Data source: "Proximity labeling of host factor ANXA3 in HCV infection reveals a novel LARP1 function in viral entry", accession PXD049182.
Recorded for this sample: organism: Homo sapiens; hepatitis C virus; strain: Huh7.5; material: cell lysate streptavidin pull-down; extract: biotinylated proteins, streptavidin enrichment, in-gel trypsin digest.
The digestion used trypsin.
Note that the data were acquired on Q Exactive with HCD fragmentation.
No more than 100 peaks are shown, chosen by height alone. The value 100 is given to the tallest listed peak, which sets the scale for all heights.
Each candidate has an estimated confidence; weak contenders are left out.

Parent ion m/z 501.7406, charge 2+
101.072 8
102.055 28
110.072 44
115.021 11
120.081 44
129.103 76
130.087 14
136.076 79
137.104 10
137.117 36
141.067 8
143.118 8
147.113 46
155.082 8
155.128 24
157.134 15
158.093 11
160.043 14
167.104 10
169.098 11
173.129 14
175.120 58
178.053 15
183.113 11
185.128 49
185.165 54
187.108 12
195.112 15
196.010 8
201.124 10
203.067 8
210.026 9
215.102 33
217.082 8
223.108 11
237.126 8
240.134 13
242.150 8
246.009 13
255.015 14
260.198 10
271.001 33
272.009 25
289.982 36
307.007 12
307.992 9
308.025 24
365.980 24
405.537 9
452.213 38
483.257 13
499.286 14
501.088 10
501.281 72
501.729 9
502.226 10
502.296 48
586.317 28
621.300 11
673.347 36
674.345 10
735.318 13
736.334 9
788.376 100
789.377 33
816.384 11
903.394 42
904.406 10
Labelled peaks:
185.128	y1
242.150	y2
499.286	y5
586.317	y6
673.347	y7
788.376	y8
903.394	y9
452.213	y9++
215.102	b2
187.108	a2
674.345	y7 iso1
789.377	y8 iso1
904.406	y9 iso1
Best match: VDDSSGSIGR(+10)
Reliability: 0.99
Molecular formula: C32[13C]6H65N9[15N]4O18; Intensity explained: 26%; Cleavages seen: 7 of 9; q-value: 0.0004; Protein match: Glycine--tRNA ligase (GARS1, P41250); Measured neutral mass: 1001.467 Da; Residues whose order the peaks leave open: G6-I8